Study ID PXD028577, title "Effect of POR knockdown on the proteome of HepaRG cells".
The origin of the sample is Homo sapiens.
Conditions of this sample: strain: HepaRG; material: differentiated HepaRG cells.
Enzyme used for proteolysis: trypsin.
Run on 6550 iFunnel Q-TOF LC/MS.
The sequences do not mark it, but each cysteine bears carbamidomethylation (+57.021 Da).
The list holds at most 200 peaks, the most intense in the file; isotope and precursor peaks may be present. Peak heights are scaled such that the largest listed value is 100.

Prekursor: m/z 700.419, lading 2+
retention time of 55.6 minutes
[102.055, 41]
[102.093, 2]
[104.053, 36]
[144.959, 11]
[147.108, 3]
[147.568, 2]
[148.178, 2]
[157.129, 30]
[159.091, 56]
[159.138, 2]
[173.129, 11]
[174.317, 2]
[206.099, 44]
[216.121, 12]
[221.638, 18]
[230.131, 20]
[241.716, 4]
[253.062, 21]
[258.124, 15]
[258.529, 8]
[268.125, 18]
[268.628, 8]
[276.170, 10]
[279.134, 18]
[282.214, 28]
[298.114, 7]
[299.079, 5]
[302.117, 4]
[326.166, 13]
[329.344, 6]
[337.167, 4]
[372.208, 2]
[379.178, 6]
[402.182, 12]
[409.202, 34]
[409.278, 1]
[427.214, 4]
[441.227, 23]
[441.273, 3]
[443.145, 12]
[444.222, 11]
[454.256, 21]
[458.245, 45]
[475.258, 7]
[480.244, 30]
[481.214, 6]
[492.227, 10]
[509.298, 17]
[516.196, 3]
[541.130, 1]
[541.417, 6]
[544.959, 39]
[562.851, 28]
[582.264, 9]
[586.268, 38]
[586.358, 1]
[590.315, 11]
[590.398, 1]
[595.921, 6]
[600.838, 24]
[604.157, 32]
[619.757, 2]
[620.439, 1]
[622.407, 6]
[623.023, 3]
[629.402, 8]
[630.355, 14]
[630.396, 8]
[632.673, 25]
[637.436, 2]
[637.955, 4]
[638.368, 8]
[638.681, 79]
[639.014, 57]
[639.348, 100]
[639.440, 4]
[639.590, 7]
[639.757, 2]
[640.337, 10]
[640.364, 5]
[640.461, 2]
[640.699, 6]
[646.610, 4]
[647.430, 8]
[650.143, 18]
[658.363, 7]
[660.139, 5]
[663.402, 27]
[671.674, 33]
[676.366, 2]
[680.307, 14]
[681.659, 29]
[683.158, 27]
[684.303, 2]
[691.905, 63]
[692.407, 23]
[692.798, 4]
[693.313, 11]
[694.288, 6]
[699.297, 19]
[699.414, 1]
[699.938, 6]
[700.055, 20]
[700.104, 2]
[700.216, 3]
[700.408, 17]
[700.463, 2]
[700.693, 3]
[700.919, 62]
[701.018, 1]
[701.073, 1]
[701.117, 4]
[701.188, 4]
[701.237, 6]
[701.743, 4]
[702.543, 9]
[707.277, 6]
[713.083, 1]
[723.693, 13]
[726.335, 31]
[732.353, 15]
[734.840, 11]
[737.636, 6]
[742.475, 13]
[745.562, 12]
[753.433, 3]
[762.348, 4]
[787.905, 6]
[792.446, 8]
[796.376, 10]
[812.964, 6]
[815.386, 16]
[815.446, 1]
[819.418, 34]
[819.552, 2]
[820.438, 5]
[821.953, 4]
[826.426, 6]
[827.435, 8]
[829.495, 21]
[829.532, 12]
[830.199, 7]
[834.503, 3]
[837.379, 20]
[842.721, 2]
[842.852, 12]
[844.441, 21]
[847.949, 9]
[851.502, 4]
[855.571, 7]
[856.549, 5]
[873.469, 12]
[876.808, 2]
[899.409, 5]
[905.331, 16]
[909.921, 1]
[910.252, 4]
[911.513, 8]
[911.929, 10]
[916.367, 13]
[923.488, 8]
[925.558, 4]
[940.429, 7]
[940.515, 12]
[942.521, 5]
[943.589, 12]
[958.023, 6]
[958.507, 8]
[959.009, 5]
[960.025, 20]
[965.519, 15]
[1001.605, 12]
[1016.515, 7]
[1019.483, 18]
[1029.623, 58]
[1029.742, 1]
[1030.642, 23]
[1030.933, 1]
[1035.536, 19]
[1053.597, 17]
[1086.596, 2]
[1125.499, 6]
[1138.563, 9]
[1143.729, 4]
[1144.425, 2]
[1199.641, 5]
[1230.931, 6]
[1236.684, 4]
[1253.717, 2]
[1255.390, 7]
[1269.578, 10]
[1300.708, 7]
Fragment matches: y5 = 629.402; y6 = 742.475; y7 = 855.571; y9 = 1029.623; b2 = 258.124; b4 = 458.245; b6 = 658.363; b11 = 1253.717; y10-H2O++ = 562.851; b6-H2O = 640.337; b7-H2O = 753.433; b11-NH3 = 1236.684; a2 = 230.131; p-NH3++ = 691.905; immonium W = 159.091; p-NH3++ isotope = 692.407
Leading candidate: WALSSLLQQLLK 0.98
Mods: none
Theoretical neutral mass: 1398.8235 Da
Matched intensity: 15%
Bond coverage: 7 of 11
Observed mass: 1398.823 Da
Order not shown by the fragments: W1-A2, Q8-L11